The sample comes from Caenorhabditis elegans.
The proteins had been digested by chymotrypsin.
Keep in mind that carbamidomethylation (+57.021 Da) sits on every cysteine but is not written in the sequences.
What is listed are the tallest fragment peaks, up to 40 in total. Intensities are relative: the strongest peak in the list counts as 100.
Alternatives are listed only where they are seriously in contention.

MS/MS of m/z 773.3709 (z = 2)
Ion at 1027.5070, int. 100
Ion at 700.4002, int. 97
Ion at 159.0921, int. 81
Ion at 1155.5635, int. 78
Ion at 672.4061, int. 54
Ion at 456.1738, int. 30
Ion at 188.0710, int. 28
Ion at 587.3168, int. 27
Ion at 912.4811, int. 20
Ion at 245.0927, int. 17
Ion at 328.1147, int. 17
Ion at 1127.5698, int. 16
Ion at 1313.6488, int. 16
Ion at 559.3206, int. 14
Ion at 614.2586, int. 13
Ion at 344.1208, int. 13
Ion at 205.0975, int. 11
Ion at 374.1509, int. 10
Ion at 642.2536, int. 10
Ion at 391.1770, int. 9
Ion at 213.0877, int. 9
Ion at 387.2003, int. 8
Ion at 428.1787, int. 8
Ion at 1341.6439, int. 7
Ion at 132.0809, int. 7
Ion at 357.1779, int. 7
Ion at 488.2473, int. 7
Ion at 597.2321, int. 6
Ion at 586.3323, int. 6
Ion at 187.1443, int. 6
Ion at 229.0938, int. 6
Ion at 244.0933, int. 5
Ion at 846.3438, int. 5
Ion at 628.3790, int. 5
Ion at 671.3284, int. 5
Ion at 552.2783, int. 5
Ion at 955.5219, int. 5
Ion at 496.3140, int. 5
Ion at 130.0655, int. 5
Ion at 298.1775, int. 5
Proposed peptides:
* TERTVIPDDQWW, near certain
Mods: none; Protein: MOSC domain-containing protein (CELE_F22B8.7, O45394); Protein positions: 179-190; Precursor neutral mass: 1544.727 Da; Order taken from the database: T1-R3, P7-D8
Peaks accounted for: imm(W) at 159.0921 | y_1 at 205.0975 | b_2-18 at 213.0877 | int. DQ at 244.0933 | int. PDD at 328.1147 | b_3 at 387.2003 | y_2 at 391.1770 | int. PDDQ at 456.1738 | b_4 at 488.2473 | a_5 at 559.3206 | b_5 at 587.3168 | int. PDDQW at 642.2536 | b_11^2 at 671.3284 | a_6 at 672.4061 | b_6 at 700.4002 | y_6 at 846.3438 | b_8 at 912.4811 | b_9 at 1027.5070 | a_10 at 1127.5698 | b_10 at 1155.5635 | a_11 at 1313.6488 | b_11 at 1341.6439